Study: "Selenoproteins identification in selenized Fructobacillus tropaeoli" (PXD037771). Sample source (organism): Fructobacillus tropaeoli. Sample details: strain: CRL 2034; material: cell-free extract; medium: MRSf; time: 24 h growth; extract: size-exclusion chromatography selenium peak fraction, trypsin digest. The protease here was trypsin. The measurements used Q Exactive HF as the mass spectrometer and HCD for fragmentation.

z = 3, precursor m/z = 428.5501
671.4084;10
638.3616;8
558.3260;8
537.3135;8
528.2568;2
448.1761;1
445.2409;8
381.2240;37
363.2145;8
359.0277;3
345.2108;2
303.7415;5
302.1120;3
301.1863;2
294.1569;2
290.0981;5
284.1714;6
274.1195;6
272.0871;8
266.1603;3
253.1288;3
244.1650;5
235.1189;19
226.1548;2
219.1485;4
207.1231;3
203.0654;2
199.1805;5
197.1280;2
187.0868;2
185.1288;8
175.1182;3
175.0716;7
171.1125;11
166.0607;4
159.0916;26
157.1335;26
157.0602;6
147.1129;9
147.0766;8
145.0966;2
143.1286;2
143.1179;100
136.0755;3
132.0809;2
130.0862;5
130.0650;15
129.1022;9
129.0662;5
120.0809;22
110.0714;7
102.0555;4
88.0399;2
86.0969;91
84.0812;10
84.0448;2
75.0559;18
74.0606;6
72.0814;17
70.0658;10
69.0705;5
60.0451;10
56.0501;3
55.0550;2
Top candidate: GISSDWTGVPHK
ID confidence: secure
Molecular formula: C57H86N16O18
Theoretical neutral mass: 1282.6306 Da
Precursor mass error: -1.7 ppm
Explained intensity: 71%
Bond coverage: 6 of 11
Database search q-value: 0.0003
Measured neutral mass: 1282.628 Da
Order not shown by the fragments: G1-I2, S3-W6, G8-V9
Fragment ions: 60.0451 = imm. S; 70.0658 = imm. P; 72.0814 = imm. V; 74.0606 = y1++; 84.0812 = imm. K-NH3; 86.0969 = imm. L/I; 88.0399 = imm. D; 110.0714 = imm. H; 129.1022 = y1-H2O; 130.0862 = y1-NH3; 143.1179 = a2; 147.0766 = internal SS-CO; 147.1129 = y1; 157.0602 = internal SS-H2O; 159.0916 = imm. W; 171.1125 = b2; 175.0716 = internal SS; 197.1280 = internal VP; 203.0654 = internal SD; 207.1231 = internal PH-CO; 235.1189 = internal PH; 266.1603 = y2-H2O; 272.0871 = internal SSD-H2O; 274.1195 = internal DW-CO; 284.1714 = y2; 290.0981 = internal SSD; 302.1120 = internal DW; 363.2145 = y3-H2O; 381.2240 = y3; 537.3135 = y5; 638.3616 = y6
Likely interfering peptide: AIILSGGPK, 2+, precursor 428.27. Ions: 185.1288 = b2; 244.1650 = y2; 301.1863 = y3; 445.2409 = y5; 558.3260 = y6; 671.4084 = y7